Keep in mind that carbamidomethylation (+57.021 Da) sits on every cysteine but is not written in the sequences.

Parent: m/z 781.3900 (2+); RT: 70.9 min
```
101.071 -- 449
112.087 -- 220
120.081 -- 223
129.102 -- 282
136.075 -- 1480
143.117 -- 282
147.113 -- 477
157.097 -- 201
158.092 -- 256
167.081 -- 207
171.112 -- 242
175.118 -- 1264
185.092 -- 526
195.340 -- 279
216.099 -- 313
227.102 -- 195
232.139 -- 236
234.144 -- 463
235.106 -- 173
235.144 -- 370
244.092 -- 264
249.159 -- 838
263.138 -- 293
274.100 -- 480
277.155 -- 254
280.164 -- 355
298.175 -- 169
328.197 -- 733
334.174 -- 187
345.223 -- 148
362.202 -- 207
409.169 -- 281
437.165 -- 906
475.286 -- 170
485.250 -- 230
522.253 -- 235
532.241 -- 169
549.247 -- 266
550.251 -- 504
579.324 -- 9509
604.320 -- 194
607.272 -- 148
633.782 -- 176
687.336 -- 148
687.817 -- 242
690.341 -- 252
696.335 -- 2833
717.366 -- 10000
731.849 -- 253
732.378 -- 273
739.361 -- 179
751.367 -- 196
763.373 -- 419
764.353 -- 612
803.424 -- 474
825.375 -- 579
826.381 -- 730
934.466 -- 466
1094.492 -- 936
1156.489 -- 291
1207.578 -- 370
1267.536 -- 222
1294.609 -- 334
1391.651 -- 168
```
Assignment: VAPSICMAQELQSK, 99%
Modified residues: only the fixed ones
Error: +0.9 ppm
Matched intensity: 20%
Cleavages seen: 11 of 13
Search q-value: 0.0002
Source protein: acetyl-CoA C-acyltransferase (AXG93_4085s1170, A0A176WKD8)
Location: 94-107
Organism: Marchantia polymorpha
Precursor neutral mass: 1560.765 Da
Order not fixed by the main ion series: A8-E10
Identified fragments: y12²⁺ at 696.335; y9 at 1094.492; y1 at 147.113; y7 at 803.424; y8 at 934.466; y2 at 234.144; imm(Q) at 101.071; y10 at 1207.578; y11 at 1294.609; a2 at 143.117; y1-H2O at 129.102; y13²⁺ at 731.849; y12-NH3²⁺ at 687.817; b2 at 171.112; y3 at 362.202; y4 at 475.286; y12 at 1391.651; y12-H2O²⁺ at 687.336

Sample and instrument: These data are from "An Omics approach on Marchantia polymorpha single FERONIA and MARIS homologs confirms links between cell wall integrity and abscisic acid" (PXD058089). Origin (species): Marchantia polymorpha. Sample details: run type: fraction series; material: thallus with rhizoids; pooled conditions: Tak-1, Tak-2, Mpfer-1, Mpmri-1; extract: strong cation exchange fractionation; fraction: SCX fraction 6. Digestion protease: trypsin. Instrument: Q Exactive Plus; fragmentation: HCD.